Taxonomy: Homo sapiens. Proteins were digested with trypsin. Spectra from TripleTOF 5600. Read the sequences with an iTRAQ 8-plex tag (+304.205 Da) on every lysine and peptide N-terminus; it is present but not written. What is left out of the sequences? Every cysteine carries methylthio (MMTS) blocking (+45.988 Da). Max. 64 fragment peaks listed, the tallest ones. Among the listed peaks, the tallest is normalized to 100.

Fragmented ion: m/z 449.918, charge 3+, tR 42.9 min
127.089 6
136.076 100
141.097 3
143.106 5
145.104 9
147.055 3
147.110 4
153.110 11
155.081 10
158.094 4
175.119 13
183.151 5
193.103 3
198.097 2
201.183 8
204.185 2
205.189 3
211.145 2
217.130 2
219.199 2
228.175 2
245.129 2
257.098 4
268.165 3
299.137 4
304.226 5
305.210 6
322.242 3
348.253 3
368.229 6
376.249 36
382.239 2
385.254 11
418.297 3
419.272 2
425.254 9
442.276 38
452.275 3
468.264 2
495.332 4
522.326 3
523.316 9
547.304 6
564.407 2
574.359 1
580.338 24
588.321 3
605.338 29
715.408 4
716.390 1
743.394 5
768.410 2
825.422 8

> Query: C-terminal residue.
Arginine, i.e. R.

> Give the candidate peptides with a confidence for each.
AFGYYGPLR - near certain

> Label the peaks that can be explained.
y_1 +R 175.119
y_3 +PL 385.254
y_4 +G 442.276
y_5 +Y 605.338
y_7 +GY 825.422
b_1 +A 376.249
b_2 +F 523.316
b_3 +G 580.338
b_4 +Y 743.394
y_1-NH3 158.094
y_3-NH3 368.229
a_1 348.253
a_4 715.408
int GP 155.081
int PL 211.145
int GPL 268.165
immonium Y 136.076
intact tag 305.210